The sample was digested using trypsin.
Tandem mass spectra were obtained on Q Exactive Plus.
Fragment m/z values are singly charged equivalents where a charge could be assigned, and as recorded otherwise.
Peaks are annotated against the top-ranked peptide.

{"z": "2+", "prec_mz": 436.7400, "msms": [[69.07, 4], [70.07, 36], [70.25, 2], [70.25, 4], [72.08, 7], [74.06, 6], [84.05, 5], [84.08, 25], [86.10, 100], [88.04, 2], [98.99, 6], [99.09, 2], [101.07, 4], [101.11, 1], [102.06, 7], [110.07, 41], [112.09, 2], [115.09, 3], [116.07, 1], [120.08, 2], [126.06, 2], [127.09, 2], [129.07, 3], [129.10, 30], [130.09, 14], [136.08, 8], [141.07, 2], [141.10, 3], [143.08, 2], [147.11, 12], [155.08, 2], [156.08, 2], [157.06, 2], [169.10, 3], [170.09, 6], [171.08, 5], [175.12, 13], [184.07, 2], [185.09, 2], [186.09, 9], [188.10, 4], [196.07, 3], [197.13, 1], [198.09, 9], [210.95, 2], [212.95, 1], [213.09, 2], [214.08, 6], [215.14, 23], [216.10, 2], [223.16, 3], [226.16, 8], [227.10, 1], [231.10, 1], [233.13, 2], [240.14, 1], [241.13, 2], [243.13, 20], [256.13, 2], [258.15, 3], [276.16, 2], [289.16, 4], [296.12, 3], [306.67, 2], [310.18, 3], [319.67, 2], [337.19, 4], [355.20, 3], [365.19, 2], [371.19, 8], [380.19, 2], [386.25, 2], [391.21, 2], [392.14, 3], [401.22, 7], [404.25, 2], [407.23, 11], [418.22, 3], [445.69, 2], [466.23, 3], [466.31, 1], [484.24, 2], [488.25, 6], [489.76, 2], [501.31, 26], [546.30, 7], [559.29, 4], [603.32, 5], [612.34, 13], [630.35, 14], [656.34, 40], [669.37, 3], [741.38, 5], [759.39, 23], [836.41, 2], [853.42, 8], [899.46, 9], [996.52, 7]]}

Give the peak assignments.
147.11 y(1) +K | 276.16 y(2) +E | 404.25 y(3) +K | 501.31 y(4) +P | 630.35 y(5) +E | 759.39 y(6) +E | 380.19 y(6)^2 | 243.13 b(2) +IE | 129.10 y(1)-18 | 130.09 y(1)-17 | 612.34 y(5)-18 | 306.67 y(5)-18^2 | 741.38 y(6)-18 | 371.19 y(6)-18^2 | 215.14 a(2) | 226.16 PK internal | 227.10 EP internal | 337.19 EPK-18 internal | 355.20 EPK internal | 484.24 EEPK internal | 70.07 imm. P | 84.05 imm. E-18 | 84.08 imm. K-17 | 86.10 imm. L/I | 101.11 imm. K | 102.06 imm. E

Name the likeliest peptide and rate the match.
IEEPKEK (confident)

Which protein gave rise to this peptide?
Uncharacterized protein YciH (TUM16652_36770, A0A157DXH3), residues 17 to 23 (not unique: other genes encoding it, 1).

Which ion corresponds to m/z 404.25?
m/z 404.25 represents y(3), namely the last 3 residues (KEK), charge 1+.

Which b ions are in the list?
b2.